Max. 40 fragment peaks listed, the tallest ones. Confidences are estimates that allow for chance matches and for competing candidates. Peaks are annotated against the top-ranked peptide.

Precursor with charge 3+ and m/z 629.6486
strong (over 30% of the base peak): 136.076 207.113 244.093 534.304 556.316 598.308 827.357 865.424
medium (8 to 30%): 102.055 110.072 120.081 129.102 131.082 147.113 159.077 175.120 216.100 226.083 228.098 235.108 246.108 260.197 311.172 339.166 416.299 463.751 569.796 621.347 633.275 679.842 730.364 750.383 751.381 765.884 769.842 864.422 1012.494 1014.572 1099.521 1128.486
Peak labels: 102.055: a1; 110.072: imm. H; 129.102: y1-H2O; 136.076: imm. Y; 147.113: y1; 216.100: a2; 226.083: b2-H2O; 244.093: b2; 260.197: y2; 339.166: b3-H2O; 569.796: y10 2+; 598.308: y11 2+; 679.842: y12 2+; 730.364: y13 2+; 765.884: y14 2+
Suggested sequence: ENIATYGPQESSHVNLK
Posterior probability: 99%
Chemical formula: C81H127N23O29; Calculated monoisotopic mass: 1885.9170 Da; Cleavages seen: 8 of 16; Source protein: Hephaestin (Heph, Q9Z0Z4); Residues whose order the peaks leave open: E1-N2, P8-N15

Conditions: The sample material stems from Mus musculus. Sample conditions: genotype: wild type; health: healthy. The proteins underwent trypsin digestion. For these measurements the instrument was Q Exactive HF-X and fragmentation was done by HCD.